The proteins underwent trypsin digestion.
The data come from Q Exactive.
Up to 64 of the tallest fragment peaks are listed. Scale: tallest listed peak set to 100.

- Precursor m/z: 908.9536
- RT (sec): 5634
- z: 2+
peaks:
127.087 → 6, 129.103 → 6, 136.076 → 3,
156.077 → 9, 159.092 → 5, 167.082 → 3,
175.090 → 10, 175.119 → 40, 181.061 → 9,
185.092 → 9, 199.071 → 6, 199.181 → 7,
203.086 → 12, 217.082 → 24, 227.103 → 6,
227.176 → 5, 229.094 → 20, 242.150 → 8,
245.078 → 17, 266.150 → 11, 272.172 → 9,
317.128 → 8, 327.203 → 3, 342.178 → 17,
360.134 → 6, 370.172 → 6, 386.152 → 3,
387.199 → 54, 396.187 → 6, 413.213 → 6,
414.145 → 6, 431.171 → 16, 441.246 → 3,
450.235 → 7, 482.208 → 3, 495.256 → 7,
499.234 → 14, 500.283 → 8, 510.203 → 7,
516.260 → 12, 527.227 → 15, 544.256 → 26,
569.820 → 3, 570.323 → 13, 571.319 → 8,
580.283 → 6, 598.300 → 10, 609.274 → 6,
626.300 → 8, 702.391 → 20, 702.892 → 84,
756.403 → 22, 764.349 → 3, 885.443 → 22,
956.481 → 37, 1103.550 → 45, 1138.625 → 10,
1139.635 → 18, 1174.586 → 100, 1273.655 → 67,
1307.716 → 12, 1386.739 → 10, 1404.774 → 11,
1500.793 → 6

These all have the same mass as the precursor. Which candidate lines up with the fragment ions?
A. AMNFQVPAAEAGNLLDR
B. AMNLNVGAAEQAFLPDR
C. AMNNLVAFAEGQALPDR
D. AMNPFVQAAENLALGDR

C fits best.

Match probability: 99%
Assigned peaks: {"175.119": "y1", "387.199": "y3", "500.283": "y4", "571.319": "y5", "756.403": "y7", "885.443": "y8", "956.481": "y9", "1103.550": "y10", "1174.586": "y11", "1273.655": "y12", "1386.739": "y13", "1500.793": "y14", "203.086": "b2", "317.128": "b3", "431.171": "b4", "544.256": "b5", "370.172": "y3-NH3", "414.145": "b4-NH3", "527.227": "b5-NH3", "626.300": "b6-NH3", "175.090": "a2", "516.260": "a5", "229.094": "int(NN)", "327.203": "int(NLV)", "342.178": "int(NNL)", "360.134": "int(MNN)", "441.246": "int(NNLV)"}